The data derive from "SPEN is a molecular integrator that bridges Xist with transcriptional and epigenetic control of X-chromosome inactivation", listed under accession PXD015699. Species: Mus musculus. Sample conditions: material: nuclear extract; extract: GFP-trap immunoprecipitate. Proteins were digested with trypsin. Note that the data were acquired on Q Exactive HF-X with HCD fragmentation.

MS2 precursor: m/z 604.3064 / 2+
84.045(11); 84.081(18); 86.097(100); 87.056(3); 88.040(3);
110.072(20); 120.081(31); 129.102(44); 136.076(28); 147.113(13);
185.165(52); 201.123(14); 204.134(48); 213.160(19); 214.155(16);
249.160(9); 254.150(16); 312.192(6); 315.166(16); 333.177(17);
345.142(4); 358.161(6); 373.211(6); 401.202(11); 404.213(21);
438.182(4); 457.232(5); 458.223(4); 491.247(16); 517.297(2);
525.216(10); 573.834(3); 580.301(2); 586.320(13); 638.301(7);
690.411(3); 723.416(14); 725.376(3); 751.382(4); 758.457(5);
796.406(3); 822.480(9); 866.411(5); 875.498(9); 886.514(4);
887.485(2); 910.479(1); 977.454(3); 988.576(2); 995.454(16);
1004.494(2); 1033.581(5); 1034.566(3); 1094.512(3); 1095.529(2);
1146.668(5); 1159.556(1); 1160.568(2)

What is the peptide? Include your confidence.
LVEDILSGCKM (99%)

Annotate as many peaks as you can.
y4 438.18, y5 +S 525.22, y6 +L 638.30, y7 +I 751.38, y8 +D 866.41, y9 +E 995.45, y10 +V 1094.51, b2 +LV 213.16, b4 +ED 457.23, a2 185.17, internal EDI 358.16, imm. E-H2O 84.05, imm. K-NH3 84.08, imm. L/I 86.10, imm. D 88.04